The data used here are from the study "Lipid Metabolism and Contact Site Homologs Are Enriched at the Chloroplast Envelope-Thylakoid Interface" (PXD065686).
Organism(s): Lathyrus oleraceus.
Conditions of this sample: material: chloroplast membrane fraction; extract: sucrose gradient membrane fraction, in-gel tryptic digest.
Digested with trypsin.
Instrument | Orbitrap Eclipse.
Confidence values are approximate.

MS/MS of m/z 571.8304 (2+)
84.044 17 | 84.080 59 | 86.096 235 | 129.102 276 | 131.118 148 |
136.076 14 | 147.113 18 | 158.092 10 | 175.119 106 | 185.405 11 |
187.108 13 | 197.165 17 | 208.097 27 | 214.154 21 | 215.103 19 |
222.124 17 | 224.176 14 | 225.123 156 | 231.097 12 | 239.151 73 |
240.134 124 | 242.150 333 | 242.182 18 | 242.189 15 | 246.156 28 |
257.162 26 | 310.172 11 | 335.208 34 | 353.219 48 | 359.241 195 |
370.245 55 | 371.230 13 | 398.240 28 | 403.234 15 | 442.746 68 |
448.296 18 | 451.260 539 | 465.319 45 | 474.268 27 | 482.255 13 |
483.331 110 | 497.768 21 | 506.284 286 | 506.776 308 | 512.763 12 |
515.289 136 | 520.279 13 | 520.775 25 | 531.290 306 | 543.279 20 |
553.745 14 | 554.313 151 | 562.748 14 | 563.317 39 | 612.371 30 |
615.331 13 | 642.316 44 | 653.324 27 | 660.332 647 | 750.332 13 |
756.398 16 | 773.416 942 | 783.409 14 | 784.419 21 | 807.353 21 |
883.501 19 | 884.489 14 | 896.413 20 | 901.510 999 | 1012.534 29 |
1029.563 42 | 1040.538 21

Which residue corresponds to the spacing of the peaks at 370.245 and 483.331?
The gap equals 113.086 and corresponds to leucine or isoleucine (L/I), which has a residue mass of 113.084.

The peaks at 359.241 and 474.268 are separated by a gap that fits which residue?
Observed difference: 115.027. Matching residue: aspartate (D). Residue mass: 115.027.

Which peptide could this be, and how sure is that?
IQKLEGDLAR
Estimated confidence: confident, 99%

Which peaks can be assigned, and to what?
901.510	y8
773.416	y7
660.332	y6
451.260	y8^2
242.150	b2
506.776	y9-17^2
531.290	y5
506.284	y9-18^2
86.096	Imm-L/I
359.241	y3
225.123	b2-17
515.289	y9^2
483.331	b4
175.119	y1
442.746	y8-17^2
84.080	Imm-K-17
370.245	b3
353.219	b3-17
465.319	b4-18
642.316	y6-18
1029.563	y9
563.317	prec-17^2
612.371	b5
1012.534	y9-17
246.156	y2
474.268	y4
257.162	internal QK
214.154	a2
784.419	b7
883.501	y8-18
84.044	Imm-E-18
242.189	internal KL
884.489	y8-17
371.230	internal KLE
158.092	y1-17

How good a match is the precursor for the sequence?
Calc. m/z 571.8300, error +0.6 ppm.

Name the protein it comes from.
Transmembrane protein (KIW84_071498, A0A9D4ZTS6, Pisum sativum), residues 149 to 158.

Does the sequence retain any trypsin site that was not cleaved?
1, on the C-terminal side of K3.

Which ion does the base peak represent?
Ion: y8. m/z: 901.510. Corresponds to the last 8 residues (KLEGDLAR), charge 1+.